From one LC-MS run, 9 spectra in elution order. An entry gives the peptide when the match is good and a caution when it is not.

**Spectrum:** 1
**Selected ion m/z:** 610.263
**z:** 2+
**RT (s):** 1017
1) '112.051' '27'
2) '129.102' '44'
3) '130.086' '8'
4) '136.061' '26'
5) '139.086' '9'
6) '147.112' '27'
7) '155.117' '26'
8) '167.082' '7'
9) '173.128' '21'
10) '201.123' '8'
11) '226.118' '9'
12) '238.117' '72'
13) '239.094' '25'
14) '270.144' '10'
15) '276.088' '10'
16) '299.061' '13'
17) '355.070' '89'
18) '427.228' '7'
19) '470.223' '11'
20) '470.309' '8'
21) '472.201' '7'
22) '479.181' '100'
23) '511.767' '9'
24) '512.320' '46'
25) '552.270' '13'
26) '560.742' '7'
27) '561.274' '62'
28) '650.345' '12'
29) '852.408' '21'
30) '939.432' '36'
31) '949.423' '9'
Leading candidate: unknown

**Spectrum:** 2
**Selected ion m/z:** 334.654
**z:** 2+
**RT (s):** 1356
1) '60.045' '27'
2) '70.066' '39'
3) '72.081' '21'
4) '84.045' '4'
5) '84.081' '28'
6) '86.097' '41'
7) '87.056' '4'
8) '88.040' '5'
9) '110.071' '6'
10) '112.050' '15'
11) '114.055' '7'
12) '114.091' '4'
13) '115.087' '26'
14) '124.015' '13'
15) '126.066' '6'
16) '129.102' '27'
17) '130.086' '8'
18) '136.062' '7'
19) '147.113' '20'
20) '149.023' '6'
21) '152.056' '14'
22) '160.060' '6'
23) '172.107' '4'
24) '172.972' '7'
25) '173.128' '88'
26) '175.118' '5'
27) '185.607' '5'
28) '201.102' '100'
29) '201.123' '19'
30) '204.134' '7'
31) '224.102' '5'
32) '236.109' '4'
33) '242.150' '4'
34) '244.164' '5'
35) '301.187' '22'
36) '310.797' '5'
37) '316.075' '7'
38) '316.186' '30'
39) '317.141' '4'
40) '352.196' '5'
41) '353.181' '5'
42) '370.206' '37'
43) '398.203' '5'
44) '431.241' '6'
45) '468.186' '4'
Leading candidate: unassigned

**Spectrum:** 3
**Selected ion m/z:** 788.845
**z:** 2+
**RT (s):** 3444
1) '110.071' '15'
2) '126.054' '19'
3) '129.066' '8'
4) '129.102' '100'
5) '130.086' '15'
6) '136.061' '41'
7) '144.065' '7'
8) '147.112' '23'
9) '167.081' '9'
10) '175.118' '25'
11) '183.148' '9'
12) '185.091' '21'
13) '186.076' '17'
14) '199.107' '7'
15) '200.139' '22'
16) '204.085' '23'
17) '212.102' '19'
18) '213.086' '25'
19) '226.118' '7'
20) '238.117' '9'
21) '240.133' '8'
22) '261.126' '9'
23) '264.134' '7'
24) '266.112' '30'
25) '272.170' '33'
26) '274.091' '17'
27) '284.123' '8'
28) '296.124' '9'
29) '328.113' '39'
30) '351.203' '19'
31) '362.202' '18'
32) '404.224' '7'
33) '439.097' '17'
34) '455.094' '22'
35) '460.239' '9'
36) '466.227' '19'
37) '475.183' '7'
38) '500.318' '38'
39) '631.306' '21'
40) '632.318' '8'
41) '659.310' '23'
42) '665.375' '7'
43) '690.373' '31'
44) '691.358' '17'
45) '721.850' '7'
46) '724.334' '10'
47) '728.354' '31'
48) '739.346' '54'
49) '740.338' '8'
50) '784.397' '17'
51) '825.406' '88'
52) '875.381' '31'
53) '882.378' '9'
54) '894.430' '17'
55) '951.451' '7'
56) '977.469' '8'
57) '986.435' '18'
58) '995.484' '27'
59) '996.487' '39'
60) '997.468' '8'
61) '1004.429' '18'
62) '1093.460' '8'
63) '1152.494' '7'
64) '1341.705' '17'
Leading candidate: EGPLSTS[+79.9663]PPPGDTGGK
Posterior probability: 90%
Close rivals: EGPLST[+79.9663]SPPPGDTGGK (prob. 5%)
Annotation for the first candidate:
147.112  y1+
362.202  y4+
631.306  y7+
728.354  y8+
825.406  y9+
1093.460  y11+
724.334  y15++
284.123  b3+
129.102  y1-H2O+
130.086  y1-NH3+
894.430  y10-H3PO4+
995.484  y11-H3PO4+
266.112  b3-H2O+
466.227  b5-H2O+

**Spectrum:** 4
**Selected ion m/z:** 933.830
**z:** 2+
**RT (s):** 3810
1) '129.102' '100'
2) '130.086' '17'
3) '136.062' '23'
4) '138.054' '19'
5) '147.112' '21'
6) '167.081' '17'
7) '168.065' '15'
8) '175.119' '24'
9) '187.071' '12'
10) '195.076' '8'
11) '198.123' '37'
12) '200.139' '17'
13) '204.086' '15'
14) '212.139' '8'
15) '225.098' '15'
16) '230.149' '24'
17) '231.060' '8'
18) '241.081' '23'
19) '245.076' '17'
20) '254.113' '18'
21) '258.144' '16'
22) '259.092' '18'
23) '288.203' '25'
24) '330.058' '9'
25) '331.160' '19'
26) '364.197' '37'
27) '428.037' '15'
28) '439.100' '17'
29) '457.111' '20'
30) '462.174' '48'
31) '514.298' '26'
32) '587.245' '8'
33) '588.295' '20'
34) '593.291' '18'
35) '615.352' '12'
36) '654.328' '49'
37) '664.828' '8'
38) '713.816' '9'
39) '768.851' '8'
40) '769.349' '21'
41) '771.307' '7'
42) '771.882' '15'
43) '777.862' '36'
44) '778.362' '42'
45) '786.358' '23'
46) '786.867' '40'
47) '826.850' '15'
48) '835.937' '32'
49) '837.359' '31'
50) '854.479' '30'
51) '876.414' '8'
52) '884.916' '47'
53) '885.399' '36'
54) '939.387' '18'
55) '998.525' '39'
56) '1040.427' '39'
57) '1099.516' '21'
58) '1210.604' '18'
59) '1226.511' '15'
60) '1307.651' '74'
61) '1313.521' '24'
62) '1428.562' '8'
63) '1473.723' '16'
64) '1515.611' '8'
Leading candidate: not identified

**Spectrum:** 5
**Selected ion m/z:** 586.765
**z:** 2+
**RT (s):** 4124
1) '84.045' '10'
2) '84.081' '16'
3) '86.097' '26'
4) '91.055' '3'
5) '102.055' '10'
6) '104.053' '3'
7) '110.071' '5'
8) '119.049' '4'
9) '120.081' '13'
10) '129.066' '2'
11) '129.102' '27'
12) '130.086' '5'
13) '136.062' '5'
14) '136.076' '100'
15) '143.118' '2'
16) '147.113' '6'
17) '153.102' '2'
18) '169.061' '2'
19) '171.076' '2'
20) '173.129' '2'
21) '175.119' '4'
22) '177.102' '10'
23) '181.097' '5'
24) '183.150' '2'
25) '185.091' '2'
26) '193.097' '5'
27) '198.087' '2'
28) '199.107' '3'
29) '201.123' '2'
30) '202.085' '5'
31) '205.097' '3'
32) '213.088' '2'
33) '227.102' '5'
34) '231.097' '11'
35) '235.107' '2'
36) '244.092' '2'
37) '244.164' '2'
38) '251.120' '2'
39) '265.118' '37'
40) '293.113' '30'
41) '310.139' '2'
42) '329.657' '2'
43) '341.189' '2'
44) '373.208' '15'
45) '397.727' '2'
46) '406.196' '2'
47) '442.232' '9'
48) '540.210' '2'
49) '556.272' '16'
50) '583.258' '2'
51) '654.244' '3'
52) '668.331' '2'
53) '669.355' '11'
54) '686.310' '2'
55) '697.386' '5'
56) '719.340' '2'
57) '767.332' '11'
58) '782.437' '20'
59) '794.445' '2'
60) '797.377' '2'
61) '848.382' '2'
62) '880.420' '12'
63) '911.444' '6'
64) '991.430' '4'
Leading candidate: unassigned

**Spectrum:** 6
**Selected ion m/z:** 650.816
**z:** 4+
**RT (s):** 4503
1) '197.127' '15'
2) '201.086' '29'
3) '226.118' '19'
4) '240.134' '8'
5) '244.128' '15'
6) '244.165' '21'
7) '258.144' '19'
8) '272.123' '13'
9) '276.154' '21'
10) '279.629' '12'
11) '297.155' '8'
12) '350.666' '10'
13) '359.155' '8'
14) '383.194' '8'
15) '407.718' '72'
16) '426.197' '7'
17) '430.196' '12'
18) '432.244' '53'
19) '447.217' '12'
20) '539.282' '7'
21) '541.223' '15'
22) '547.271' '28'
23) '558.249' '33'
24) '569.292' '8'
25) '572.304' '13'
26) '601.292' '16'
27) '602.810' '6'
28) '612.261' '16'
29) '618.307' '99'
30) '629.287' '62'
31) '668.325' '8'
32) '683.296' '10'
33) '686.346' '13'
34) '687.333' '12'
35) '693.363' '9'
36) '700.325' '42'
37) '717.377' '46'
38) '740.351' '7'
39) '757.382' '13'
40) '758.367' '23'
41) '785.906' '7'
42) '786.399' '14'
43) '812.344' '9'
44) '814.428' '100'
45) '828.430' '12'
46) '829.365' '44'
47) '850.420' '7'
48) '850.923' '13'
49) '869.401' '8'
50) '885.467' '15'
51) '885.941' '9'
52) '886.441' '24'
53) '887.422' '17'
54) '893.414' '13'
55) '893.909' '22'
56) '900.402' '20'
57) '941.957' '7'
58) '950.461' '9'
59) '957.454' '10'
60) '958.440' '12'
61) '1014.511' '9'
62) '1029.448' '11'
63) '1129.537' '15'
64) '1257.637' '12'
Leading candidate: no reliable match

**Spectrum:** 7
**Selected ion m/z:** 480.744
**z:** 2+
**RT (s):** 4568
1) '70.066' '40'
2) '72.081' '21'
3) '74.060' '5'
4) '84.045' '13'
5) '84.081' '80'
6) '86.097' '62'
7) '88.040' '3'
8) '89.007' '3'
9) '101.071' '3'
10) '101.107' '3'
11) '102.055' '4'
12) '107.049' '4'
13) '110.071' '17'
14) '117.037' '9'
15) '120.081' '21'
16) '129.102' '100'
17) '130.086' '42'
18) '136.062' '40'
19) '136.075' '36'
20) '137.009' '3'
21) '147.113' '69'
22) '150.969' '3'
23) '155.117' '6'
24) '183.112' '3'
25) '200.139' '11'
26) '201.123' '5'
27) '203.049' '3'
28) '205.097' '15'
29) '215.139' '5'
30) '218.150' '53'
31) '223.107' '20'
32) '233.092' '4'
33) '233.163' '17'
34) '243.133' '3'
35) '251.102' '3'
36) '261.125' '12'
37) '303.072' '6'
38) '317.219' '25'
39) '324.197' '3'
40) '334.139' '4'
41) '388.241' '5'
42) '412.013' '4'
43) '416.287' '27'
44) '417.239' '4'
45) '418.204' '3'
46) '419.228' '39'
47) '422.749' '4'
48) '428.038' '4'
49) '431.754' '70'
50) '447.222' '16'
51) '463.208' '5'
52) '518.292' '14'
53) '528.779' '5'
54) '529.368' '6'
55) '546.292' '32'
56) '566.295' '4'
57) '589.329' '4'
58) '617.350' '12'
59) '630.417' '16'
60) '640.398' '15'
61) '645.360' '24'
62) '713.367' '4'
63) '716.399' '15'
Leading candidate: S[+79.9663]YTLVVAK
Posterior probability: 95%
Close rivals: none
Annotation:
147.113  y1+
218.150  y2+
317.219  y3+
416.287  y4+
529.368  y5+
630.417  y6+
129.102  y1-H2O+
130.086  y1-NH3+
200.139  y2-H2O+
201.123  y2-NH3+
388.241  y7-H2O++
233.092  b2-H3PO4+
334.139  b3-H3PO4+
447.222  b4-H3PO4+
546.292  b5-H3PO4+
645.360  b6-H3PO4+
716.399  b7-H3PO4+
303.072  a2+
431.754  p-H3PO4++
215.139  internal TL
72.081  V immonium
74.060  T immonium
84.081  K-NH3 immonium
86.097  L/I immonium
101.107  K immonium
136.075  Y immonium

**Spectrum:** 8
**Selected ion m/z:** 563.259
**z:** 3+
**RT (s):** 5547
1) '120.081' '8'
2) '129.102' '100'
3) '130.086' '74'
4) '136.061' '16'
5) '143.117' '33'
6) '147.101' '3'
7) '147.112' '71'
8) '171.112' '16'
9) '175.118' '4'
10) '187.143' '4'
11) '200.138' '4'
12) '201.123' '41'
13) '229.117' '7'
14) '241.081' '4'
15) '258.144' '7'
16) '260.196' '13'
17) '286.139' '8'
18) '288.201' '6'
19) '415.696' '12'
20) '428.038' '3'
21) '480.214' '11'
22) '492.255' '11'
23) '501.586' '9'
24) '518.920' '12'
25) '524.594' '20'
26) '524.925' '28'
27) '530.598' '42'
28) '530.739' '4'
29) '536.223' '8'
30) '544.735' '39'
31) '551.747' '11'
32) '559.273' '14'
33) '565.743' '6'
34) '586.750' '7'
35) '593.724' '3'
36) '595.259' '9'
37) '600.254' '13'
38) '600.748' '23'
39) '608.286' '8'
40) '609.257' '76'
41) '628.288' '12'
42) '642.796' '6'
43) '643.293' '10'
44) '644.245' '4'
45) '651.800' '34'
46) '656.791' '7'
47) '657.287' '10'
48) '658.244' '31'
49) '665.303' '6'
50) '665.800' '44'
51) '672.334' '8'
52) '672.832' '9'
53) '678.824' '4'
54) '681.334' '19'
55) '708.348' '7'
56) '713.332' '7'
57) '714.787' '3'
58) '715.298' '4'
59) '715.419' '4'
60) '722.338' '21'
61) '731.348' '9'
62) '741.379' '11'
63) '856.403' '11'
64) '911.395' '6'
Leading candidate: unassigned

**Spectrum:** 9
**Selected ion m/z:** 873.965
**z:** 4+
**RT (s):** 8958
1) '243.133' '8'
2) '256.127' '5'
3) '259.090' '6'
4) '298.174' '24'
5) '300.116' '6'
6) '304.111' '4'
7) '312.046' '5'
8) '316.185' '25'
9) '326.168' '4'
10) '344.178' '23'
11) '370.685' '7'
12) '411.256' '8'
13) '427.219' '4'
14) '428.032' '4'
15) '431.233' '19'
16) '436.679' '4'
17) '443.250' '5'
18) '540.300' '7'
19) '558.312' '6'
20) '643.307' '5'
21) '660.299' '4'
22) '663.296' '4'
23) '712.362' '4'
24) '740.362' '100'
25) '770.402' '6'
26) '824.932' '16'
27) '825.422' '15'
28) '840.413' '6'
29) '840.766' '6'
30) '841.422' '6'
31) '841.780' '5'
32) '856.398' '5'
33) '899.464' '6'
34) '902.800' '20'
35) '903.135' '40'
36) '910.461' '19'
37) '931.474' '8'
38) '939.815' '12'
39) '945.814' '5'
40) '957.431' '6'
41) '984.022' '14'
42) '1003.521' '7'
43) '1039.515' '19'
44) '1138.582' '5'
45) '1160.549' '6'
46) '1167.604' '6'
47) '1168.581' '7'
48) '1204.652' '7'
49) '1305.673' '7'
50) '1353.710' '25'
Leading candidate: none found

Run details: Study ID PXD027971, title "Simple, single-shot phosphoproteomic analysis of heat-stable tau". Species listed for the study: Macaca mulatta and Rattus norvegicus. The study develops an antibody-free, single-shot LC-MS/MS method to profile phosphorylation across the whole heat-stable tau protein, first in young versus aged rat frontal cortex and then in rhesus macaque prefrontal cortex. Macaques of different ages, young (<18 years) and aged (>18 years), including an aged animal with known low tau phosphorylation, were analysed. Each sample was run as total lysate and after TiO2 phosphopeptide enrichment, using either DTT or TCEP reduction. Recorded for this sample: material: dorsolateral prefrontal cortex; time: 28.6 years of age; age group: aged; extract: heat-stable fraction, TiO2 phosphopeptide enrichment. Peptides were generated by digestion with trypsin. Acquired on Q Exactive.